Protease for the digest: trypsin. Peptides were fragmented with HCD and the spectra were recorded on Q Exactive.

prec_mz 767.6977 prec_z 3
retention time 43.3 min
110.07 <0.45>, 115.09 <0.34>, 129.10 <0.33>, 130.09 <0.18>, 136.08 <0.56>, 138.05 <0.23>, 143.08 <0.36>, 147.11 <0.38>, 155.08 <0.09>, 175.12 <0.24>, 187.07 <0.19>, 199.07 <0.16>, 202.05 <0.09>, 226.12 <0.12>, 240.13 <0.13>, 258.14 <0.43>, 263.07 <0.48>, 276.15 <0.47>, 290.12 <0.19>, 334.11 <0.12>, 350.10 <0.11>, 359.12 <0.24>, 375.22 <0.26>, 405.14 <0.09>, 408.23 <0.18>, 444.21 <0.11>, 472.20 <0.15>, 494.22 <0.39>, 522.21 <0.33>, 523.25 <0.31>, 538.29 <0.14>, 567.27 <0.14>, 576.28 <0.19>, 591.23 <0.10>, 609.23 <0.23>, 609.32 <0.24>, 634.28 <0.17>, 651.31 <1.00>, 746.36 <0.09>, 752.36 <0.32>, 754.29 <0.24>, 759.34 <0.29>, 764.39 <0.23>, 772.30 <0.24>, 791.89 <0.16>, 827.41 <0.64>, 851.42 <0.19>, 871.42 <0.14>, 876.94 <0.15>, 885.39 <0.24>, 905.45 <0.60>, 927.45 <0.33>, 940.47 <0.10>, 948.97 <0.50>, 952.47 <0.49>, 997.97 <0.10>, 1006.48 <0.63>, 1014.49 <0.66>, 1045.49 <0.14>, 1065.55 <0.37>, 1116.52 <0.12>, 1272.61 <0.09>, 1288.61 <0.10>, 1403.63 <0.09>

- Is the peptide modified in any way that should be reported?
  Yes. Present: oxidation on M3.

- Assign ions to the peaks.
  115.09 [a2]; 129.10 [y1-18]; 130.09 [y1-17]; 136.08 [Y immonium]; 143.08 [b2]; 147.11 [y1]; 226.12 [b3-64]; 258.14 [y2-18]; 276.15 [y2]; 290.12 [b3]; 334.11 [int(AM(+15.99)D)]; 350.10 [int(M(+15.99)DS)]; 375.22 [y3]; 405.14 [b4]; 538.29 [y4]; 609.32 [y5]; 746.36 [parent-64(3+)]; 791.89 [y13(2+)]; 827.41 [y14(2+)]; 871.42 [y7]; 876.94 [y15(2+)]; 905.45 [y16(2+)]; 948.97 [y17(2+)]; 997.97 [y18-17(2+)]; 1006.48 [y18(2+)]

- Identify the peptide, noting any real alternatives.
  AAM(+15.99)DSGVATRPIEDFDAYVEK, probability 99%

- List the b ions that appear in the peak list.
  b2, b3 and b4.

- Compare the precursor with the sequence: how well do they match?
  The error is +3.6 ppm relative to the theoretical m/z of 767.6950.